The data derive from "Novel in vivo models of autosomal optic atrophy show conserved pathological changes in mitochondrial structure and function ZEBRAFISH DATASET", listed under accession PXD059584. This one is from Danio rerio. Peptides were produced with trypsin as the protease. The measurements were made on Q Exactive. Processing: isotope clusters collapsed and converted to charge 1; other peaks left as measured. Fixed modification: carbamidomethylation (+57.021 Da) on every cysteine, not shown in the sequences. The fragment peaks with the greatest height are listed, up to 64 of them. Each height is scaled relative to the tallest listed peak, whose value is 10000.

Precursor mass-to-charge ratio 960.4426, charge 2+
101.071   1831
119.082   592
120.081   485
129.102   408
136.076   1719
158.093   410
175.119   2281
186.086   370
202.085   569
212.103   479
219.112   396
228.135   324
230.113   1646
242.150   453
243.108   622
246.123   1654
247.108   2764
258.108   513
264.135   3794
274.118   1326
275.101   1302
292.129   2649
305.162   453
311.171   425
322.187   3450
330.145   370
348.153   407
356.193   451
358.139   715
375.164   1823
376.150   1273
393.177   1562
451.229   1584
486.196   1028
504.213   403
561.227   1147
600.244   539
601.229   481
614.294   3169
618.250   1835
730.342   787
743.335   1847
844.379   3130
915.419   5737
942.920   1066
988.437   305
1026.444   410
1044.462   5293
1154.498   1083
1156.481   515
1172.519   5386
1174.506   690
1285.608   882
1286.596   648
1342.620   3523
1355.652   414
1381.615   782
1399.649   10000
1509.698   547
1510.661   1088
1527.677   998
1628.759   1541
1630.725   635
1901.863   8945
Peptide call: QYTQGGLQEATEYEFR [99%]
Mods: none; Formula: C84H122N22O30; Theoretical neutral mass: 1918.8697 Da; Mass error: +0.5 ppm; Share of listed intensity explained: 73%; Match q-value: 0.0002; Order not shown by the fragments: Q1-Y2
Peak assignments: a1 (101.071) | immonium F (120.081) | immonium Y (136.076) | y1-17 (158.093) | y1 (175.119) | int. QG (186.086) | int. TQ-18 (212.103) | int. GGL (228.135) | int. TQ (230.113) | int. LQ (242.150) | int. QGG (243.108) | int. QE (258.108) | a2 (264.135) | b2-18 (274.118) | b2-17 (275.101) | b2 (292.129) | y2-17 (305.162) | y2 (322.187) | int. QGGL (356.193) | b3-18 (375.164) | b3-17 (376.150) | b3 (393.177) | y3 (451.229) | b4-17 (504.213) | b5-17 (561.227) | y4 (614.294) | b6-17 (618.250) | y5 (743.335) | y6 (844.379) | y7 (915.419) | b9-17 (988.437) | y8-18 (1026.444) | y8 (1044.462) | y9 (1172.519) | y10 (1285.608) | y11 (1342.620) | y12 (1399.649) | y13-18 (1509.698) | y14 (1628.759)